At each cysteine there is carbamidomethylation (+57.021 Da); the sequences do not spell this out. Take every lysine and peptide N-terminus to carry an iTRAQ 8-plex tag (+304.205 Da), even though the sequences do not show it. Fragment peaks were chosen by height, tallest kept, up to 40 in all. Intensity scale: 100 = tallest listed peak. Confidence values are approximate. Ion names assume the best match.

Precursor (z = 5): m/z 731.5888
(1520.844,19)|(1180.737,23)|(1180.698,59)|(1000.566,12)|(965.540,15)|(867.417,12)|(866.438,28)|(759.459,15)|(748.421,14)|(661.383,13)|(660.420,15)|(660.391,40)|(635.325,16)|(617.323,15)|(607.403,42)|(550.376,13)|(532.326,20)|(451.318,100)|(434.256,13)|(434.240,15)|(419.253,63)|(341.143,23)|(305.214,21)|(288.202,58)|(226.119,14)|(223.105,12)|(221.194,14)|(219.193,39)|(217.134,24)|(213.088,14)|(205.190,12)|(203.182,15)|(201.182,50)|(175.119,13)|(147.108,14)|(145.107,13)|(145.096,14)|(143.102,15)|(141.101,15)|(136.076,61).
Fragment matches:
451.318  y1
550.376  y2
607.403  y3
434.256  b1
635.325  b3
748.421  b4
1180.698  b5
1520.844  b8
617.323  b3-H2O
341.143  int PQD
136.076  imm(Y)
Potential peptides:
- ENSLKPQDYEGGTFTVSNLGGPFGVK (highly likely, 90%)
PTMs: only the fixed ones
Molecular formula: C143[13C]21H257N40[15N]3O50
Error: -11.7 ppm
Bonds covered: 8 of 25

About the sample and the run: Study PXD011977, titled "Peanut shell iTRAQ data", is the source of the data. The sample was sourced from Arachis hypogaea. The sample: run type: fraction series; material: shell; extract: high-pH reversed-phase peptide fraction; itraq channels: mixed treatment conditions. Proteolysis: trypsin. Instrument of acquisition: TripleTOF 5600.